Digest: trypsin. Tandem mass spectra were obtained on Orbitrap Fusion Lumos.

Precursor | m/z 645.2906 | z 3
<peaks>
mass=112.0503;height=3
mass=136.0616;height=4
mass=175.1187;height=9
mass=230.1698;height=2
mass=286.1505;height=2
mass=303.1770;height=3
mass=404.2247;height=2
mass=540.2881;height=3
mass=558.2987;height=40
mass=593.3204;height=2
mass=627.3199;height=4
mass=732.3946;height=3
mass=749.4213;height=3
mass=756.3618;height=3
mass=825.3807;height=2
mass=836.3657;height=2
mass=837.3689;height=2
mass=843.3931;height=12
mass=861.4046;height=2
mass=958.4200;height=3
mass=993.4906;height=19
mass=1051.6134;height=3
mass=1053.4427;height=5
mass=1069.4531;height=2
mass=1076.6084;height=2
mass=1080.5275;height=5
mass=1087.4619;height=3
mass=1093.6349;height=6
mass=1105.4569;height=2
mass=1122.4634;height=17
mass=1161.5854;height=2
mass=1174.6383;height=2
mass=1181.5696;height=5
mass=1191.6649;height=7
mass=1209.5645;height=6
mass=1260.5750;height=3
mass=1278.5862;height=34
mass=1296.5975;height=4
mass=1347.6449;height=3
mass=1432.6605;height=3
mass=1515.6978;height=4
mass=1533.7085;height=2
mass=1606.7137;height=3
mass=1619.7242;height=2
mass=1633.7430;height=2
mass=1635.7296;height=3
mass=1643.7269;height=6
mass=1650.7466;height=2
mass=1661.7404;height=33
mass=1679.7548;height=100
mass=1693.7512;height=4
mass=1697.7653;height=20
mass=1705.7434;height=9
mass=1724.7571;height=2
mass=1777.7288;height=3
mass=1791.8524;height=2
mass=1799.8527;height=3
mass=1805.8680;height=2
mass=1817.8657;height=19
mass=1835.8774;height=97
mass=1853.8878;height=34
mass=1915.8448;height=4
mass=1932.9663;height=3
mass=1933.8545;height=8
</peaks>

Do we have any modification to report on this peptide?
Yes, it is modified: a TMTpro tag on the N-terminus and phosphorylation on S10.

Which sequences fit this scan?
1. [TMTpro]-SSGGREDSES[Phospho]PGTQR [secure]

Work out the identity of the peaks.
558.2987 y(5)
1278.5862 b(10)-H3PO4
993.4906 b(7)
843.3931 y(8)-H3PO4
175.1187 y(1)
1933.8545 parent
1209.5645 b(9)
1181.5696 a(9)
1080.5275 b(8)
627.3199 y(6)-H3PO4
1432.6605 b(12)-H3PO4
1087.4619 y(10)-H3PO4
540.2881 y(5)-H2O
732.3946 b(5)-NH3
958.4200 y(9)-H3PO4
303.1770 y(2)
749.4213 b(5)
756.3618 y(7)-H3PO4
1533.7085 b(13)-H3PO4
404.2247 y(3)
286.1505 y(2)-NH3
593.3204 b(4)